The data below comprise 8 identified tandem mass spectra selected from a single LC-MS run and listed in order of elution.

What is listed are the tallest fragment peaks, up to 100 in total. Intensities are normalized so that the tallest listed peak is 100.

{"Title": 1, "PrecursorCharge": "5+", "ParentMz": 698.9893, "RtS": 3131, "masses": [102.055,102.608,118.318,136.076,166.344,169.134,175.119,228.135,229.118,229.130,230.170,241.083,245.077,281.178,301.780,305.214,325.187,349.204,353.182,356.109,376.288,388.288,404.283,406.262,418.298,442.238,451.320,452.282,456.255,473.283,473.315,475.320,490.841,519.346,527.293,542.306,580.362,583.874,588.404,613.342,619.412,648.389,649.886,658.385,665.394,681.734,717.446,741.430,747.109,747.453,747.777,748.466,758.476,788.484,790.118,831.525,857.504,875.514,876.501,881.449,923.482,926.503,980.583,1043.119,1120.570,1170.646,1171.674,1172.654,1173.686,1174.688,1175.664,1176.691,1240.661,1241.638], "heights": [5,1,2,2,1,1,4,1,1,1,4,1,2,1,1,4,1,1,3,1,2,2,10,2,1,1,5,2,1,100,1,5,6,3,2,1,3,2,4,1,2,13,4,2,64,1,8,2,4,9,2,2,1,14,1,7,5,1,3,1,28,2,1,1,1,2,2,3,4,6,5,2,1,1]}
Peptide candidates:
- [TMTpro]-TIEVEEDEPVK[TMTpro]EGEEGEPK[TMTpro]K[TMTpro] isolated at M+3 | probable
Bond coverage: 12 of 19
Residues whose order the peaks leave open: E6-D7, P9-V10, K11-E12, G13-E15, G16-E17, P18-K19
Identified fragments: 648.389: b3 | 747.453: b4 | 490.841: y3++ | 451.320: y1 | 102.055: imm. E | 747.109: y12+++ | 305.214: cleaved tag | 876.501: b5 | 519.346: b2 | 583.874: y5++ | 406.262: b1 | 741.430: y8++ | 790.118: y13+++ | 681.734: y10+++ | 1120.570: b7

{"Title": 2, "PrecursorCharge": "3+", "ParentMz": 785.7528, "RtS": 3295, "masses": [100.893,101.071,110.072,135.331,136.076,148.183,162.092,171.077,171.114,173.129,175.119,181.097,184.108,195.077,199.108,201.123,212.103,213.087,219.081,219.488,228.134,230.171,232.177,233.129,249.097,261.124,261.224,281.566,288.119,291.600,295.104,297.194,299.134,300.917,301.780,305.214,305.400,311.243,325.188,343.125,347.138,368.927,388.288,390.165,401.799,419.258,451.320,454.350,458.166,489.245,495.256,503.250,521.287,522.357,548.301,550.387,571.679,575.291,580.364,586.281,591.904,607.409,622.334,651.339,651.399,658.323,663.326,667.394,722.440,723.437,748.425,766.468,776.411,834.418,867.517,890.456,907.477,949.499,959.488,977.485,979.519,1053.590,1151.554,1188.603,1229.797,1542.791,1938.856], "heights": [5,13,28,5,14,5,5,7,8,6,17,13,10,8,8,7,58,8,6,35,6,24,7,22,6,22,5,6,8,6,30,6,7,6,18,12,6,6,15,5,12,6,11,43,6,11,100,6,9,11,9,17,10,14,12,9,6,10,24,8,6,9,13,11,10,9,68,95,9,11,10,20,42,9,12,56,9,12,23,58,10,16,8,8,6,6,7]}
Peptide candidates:
- [TMTpro]-NEDINSPNLGETVSEK[TMTpro] isolated at M+1 | secure
Bond coverage: 11 of 15
Residues whose order the peaks leave open: P7-E11
Identified fragments: 451.320: y1 | 667.394: y3 | 663.326: b3 | 977.485: b6 | 212.103: internal PN | 890.456: b5 | 776.411: b4 | 580.364: y2 | 959.488: b6-H2O | 766.468: y4 | 325.188: internal PNL | 548.301: b2 | 867.517: y5 | 305.214: cleaved tag | 419.258: b1 | 979.519: y6-NH3 | 184.108: internal PN-CO | 288.119: internal GET | 171.114: internal LG | 201.123: internal TV | 299.134: internal NSP | 173.129: internal TV-CO | 228.134: internal IN

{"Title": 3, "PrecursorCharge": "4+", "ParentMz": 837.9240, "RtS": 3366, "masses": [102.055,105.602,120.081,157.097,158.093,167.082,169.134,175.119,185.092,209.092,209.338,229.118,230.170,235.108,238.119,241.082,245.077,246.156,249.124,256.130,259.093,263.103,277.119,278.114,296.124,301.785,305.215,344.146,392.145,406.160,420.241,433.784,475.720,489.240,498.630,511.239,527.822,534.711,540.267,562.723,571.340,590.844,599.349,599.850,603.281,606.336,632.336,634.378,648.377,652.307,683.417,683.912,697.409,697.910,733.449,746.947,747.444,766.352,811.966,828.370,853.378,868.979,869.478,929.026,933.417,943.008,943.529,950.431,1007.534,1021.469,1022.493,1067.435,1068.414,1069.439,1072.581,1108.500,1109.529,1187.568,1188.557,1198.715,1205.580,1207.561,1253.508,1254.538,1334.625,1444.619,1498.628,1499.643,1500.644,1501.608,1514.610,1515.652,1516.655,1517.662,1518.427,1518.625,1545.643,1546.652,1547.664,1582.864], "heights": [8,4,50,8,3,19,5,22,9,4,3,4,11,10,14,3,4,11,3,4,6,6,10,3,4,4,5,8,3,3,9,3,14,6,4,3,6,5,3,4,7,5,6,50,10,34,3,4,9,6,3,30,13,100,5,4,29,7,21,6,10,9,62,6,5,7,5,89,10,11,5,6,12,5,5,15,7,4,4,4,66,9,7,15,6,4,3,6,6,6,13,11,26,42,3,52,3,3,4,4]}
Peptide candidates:
- [TMTpro]-K[TMTpro]ETSSGPVVEDFEEPSAPSNYNEAR isolated at M+1 | secure
Bond coverage: 21 of 24
Residues whose order the peaks leave open: K1-E2, T3-S4, N22-E23
Identified fragments: 697.910: b8++ | 950.431: y8 | 869.478: b11++ | 599.850: b6++ | 120.081: imm. F | 747.444: b9++ | 175.119: y1 | 811.966: b10++ | 167.082: internal PS-H2O | 1108.500: y10 | 475.720: y8++ | 238.119: internal PSA-H2O | 246.156: y2 | 1021.469: y9 | 853.378: y7 | 277.119: internal FE | 235.108: internal DF-CO | 1007.534: b13++ | 603.281: y11++ | 648.377: b7++ | 185.092: internal PS | 102.055: imm. E | 344.146: internal VED | 157.097: internal PS-CO | 571.340: b5++ | 766.352: y6 | 943.008: b12++ | 259.093: internal EE | 489.240: y4 | 652.307: y5 | 263.103: internal DF | 527.822: b4++ | 590.844: b6-H2O++ | 305.215: cleaved tag | 229.118: internal VE | 256.130: internal PSA | 245.077: internal ED | 392.145: internal EDF | 406.160: internal FEE | 249.124: internal FE-CO | 241.082: internal EE-H2O | 158.093: y1-NH3 | 540.267: internal PVVED | 278.114: internal NY | 433.784: b2++ | 511.239: y9++

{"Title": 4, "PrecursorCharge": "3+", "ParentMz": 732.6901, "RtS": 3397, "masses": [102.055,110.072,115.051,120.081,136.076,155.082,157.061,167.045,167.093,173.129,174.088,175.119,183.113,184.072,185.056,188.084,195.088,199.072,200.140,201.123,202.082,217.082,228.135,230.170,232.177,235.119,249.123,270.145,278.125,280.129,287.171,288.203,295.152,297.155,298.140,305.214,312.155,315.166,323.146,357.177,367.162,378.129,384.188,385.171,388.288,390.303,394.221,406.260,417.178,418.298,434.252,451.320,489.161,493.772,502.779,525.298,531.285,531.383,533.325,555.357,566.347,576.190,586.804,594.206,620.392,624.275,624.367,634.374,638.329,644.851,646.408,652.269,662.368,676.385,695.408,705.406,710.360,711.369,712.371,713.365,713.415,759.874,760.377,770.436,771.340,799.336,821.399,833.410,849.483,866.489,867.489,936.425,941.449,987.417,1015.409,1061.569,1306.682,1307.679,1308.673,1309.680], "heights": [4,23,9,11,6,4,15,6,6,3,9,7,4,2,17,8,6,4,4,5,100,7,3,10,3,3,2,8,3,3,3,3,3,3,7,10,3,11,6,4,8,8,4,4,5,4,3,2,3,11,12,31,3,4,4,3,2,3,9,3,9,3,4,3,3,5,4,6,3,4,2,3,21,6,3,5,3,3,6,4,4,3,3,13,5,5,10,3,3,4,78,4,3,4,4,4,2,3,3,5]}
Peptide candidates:
- SNLSEFDDVQGHPGFDK[TMTpro] | secure
Bond coverage: 12 of 16
Residues whose order the peaks leave open: S1-N2, S4-E5, V9-Q10
Identified fragments: 202.082: b2 | 867.489: y5 | 451.320: y1 | 110.072: imm. H | 185.056: b2-NH3 | 770.436: y4 | 434.252: y5++ | 120.081: imm. F | 315.166: b3 | 305.214: cleaved tag | 566.347: y2 | 174.088: a2 | 378.129: internal FDD | 217.082: internal SE | 298.140: b3-NH3 | 167.093: internal GH-CO | 323.146: internal QGH | 195.088: internal GH | 201.123: internal LS | 200.140: internal NL-CO | 102.055: imm. E | 155.082: internal PG | 1061.569: y7 | 713.415: y3 | 502.779: y6++ | 586.804: y8-NH3++ | 385.171: b4-NH3 | 384.188: b4-H2O | 183.113: internal LS-H2O | 199.072: internal SE-H2O | 644.851: y9++ | 493.772: y6-H2O++ | 417.178: internal PGFD | 228.135: internal NL | 760.377: y11++ isotope | 833.410: y12++ | 695.408: y3-H2O | 759.874: y11++ | 941.449: y14++ | 235.119: internal HP | 297.155: b3-H2O | 287.171: a3 | 849.483: y5-H2O | 173.129: internal LS-CO | 184.072: b2-H2O | 531.285: y7++

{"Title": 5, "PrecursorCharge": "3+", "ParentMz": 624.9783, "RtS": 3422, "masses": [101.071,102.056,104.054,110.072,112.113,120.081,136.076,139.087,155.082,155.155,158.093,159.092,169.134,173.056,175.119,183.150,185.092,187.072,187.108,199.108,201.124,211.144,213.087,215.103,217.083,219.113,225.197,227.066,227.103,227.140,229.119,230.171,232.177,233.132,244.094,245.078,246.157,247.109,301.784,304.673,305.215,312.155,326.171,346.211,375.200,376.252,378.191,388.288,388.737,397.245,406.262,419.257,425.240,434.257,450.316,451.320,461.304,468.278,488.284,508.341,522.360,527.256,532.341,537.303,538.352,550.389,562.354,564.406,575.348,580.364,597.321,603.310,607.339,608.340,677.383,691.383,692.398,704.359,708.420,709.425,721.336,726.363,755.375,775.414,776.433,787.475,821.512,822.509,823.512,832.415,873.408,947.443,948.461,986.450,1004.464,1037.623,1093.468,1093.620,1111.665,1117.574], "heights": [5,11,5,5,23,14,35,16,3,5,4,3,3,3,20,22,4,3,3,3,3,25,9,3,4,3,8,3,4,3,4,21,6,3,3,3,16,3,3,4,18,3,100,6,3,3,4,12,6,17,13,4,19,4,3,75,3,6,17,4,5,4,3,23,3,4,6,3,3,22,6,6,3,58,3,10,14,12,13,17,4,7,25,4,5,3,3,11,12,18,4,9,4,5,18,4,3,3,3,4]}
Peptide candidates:
- [TMTpro]-TMAM[Oxidation]IGDGATDLEAR isolated at M+1 | secure
Bond coverage: 13 of 14
Residues whose order the peaks leave open: G8-A9
Identified fragments: 608.340: b3 | 755.375: b4 | 537.303: b2 | 175.119: y1 | 832.415: y8 | 1004.464: y10 | 305.215: cleaved tag | 488.284: y4 | 246.157: y2 | 406.262: b1 | 704.359: y6 | 102.056: imm. E | 947.443: y9 | 603.310: y5 | 104.054: imm. M | 986.450: y10-H2O | 158.093: y1-NH3 | 244.094: internal DGA | 375.200: y3

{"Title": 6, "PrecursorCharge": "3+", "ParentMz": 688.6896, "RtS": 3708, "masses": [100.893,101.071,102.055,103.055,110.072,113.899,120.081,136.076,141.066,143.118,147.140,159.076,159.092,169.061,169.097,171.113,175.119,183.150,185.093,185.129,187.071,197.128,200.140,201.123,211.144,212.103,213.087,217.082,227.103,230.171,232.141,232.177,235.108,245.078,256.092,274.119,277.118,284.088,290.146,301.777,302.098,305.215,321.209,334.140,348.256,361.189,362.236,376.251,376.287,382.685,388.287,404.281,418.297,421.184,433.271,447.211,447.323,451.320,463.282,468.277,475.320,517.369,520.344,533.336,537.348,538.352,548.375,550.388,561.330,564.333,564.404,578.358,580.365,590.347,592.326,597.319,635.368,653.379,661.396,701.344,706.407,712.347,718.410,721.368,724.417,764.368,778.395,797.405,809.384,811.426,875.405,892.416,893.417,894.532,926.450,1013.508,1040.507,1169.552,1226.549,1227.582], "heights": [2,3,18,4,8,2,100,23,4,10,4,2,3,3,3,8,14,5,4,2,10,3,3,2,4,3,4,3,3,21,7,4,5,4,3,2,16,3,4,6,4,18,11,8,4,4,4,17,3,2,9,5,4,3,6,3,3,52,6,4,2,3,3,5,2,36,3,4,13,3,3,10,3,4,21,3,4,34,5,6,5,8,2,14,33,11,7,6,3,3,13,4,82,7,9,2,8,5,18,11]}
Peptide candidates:
- [TMTpro]-ASEEGDFEGLADSK[TMTpro] isolated at M+1 | secure
Bond coverage: 11 of 13
Source protein: Proline-rich receptor-like protein kinase PERK1 (PERK1, Q9LV48)
Residues whose order the peaks leave open: F7-G9
Identified fragments: 120.081: imm. F | 893.417: b6 | 451.320: y1 | 538.352: y2 | 653.379: y3 | 724.417: y4 | 592.326: b3 | 102.055: imm. E | 1226.549: b9 | 305.215: cleaved tag | 376.251: b1 | 277.118: internal FE | 721.368: b4 | 875.405: b6-H2O | 187.071: internal EG | 143.118: internal GL-CO | 171.113: internal GL | 334.140: internal FEG | 778.395: b5 | 463.282: b2 | 706.407: y4-H2O | 348.256: a1 | 635.368: y3-H2O | 302.098: internal EGD | 169.061: internal EG-H2O | 284.088: internal EGD-H2O | 564.333: a3 | 520.344: y2-H2O | 217.082: internal SE | 185.129: internal LA | 159.076: internal EG-CO

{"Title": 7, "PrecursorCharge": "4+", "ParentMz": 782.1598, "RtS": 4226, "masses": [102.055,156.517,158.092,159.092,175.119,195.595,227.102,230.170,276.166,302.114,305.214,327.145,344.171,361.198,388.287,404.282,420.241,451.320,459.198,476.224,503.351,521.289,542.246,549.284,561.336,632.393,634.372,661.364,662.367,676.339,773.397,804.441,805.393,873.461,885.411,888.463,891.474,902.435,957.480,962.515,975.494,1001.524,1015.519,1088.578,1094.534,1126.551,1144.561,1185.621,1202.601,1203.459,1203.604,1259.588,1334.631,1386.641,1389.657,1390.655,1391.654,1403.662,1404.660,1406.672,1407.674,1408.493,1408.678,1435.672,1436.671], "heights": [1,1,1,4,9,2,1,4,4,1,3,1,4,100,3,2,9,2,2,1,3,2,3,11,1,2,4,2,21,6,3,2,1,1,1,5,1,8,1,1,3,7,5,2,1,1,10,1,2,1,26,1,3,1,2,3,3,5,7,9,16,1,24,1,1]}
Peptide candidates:
- [TMTpro]-VVEGDSAEEDENK[TMTpro]LPVEDIVSSR isolated at M+1 | probable
Bond coverage: 9 of 22
Residues whose order the peaks leave open: G4-D5, E8-L14, P15-D18, I19-S22
Identified fragments: 175.119: y1 | 1001.524: y9 | 305.214: cleaved tag | 503.351: b2 | 404.282: b1 | 804.441: b5 | 632.393: b3 | 891.474: b6 | 561.336: y5 | 158.092: y1-NH3 | 962.515: b7 | 873.461: b6-H2O | 102.055: imm. E

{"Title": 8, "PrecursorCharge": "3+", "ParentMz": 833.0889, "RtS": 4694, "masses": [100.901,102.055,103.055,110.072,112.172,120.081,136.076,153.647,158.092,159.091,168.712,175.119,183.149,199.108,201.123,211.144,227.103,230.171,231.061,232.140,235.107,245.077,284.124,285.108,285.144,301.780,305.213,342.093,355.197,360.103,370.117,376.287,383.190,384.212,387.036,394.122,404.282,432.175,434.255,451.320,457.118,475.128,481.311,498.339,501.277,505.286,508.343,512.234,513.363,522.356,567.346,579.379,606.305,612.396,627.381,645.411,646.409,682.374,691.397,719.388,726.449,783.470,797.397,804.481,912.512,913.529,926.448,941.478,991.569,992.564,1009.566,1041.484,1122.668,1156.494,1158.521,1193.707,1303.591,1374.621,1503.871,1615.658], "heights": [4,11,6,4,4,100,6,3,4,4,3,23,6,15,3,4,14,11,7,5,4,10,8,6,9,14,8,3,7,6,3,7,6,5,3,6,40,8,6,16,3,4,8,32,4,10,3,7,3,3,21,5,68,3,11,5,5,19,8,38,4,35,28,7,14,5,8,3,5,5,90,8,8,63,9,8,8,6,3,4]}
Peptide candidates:
- [TMTpro]-VYDDEDDFALPEGVEPLLR isolated at M+1 | secure
Bond coverage: 13 of 18
Residues whose order the peaks leave open: F8-L10, P16-L18
Identified fragments: 120.081: imm. F | 1009.566: y9 | 1156.494: b7 | 404.282: b1 | 719.388: y13-H2O++ | 783.470: y7 | 498.339: y4 | 797.397: b4 | 175.119: y1 | 567.346: b2 | 682.374: b3 | 199.108: internal PE-CO | 912.512: y8 | 227.103: internal PE | 102.055: imm. E | 627.381: y5 | 245.077: internal DE | 505.286: y9++ | 284.124: internal PEG | 481.311: y4-NH3 | 926.448: b5 | 305.213: cleaved tag | 512.234: internal PEGVE | 376.287: a1 | 231.061: internal DD | 136.076: imm. Y | 360.103: internal DDE | 183.149: internal LP-CO | 394.122: internal YDD | 383.190: internal PEGV | 992.564: y9-H2O isotope | 991.569: y9-H2O | 475.128: internal DDED | 211.144: internal LP | 726.449: y6 | 158.092: y1-NH3 | 342.093: internal DDE-H2O

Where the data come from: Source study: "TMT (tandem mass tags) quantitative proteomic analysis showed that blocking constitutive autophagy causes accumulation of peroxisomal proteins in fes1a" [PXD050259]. Sample: Arabidopsis thaliana. The sample: material: seedlings; medium: MS solid medium. Enzyme: trypsin. Fragment spectra were generated by HCD and measured on Q Exactive HF.